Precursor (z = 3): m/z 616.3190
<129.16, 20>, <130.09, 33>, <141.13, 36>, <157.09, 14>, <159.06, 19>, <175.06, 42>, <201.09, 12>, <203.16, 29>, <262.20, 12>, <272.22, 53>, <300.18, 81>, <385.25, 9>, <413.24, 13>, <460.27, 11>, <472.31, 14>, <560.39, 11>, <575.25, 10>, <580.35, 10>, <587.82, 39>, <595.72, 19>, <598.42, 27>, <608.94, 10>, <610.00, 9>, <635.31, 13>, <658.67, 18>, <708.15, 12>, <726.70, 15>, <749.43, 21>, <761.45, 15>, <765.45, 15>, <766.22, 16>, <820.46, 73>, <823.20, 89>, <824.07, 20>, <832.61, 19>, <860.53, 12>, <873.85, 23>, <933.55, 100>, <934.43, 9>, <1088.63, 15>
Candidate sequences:
1. TTDDVVKVEVWDVVDK, very high, 99%
Mods: none
Chemical formula: C82H131N19O29
Calculated mass: 1845.9360 Da
Explained intensity: 46%
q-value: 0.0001
Protein's organism: Mus musculus
Precursor neutral mass: 1845.935 Da
Residues whose order the peaks leave open: V8-E9, D15-K16
What each peak is: 129.16 [y1-18] | 130.09 [y1-17] | 159.06 [Imm-W] | 175.06 [a2] | 203.16 [b2] | 262.20 [y2] | 300.18 [b3-18] | 460.27 [y4] | 575.25 [y5] | 608.94 [y10^2+] | 658.67 [y11^2+] | 708.15 [y12^2+] | 761.45 [y6] | 765.45 [y13^2+] | 823.20 [y14^2+] | 860.53 [y7] | 873.85 [y15^2+] | 1088.63 [y9]

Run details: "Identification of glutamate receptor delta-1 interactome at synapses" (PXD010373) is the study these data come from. Sample: Mus musculus. Sample details: strain: Swiss; material: brain synaptic membrane fraction; time: postnatal day 15; extract: immunoprecipitation, on-bead tryptic digest. Digestion: trypsin. Acquisition details: instrument Orbitrap Fusion Lumos, fragmentation HCD. Expect fragment mass errors of up to 0.5 m/z.